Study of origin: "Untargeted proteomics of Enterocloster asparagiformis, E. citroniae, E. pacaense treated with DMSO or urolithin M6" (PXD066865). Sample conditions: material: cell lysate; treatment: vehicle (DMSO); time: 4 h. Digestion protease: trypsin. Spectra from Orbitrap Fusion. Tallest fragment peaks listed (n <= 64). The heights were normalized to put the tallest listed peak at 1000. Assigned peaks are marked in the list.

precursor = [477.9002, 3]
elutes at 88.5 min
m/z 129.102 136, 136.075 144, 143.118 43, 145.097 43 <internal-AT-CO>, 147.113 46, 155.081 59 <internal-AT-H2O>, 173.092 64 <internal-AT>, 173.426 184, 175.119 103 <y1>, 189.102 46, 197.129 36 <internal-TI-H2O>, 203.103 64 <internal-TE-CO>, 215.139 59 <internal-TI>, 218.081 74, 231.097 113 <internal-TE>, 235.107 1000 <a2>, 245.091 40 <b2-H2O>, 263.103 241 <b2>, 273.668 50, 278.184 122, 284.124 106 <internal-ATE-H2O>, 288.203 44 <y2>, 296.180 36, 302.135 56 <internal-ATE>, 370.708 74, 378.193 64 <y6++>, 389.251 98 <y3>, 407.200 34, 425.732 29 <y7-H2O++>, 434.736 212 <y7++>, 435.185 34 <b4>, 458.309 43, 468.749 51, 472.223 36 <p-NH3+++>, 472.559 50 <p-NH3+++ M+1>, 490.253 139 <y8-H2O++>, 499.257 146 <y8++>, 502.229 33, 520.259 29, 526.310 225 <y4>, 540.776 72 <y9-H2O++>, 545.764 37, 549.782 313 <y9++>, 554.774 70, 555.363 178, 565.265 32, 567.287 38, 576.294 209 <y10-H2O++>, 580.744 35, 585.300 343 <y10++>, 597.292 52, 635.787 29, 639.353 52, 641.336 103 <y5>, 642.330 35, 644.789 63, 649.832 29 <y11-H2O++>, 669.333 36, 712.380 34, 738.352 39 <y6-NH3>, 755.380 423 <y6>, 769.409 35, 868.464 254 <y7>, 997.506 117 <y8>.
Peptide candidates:
- DFATEINDHTIR	0.99
Theoretical neutral mass: 1430.6790 Da; Mass error: -0.2 ppm; Intensity explained: 73%; Stretches of unproven order: D1-F2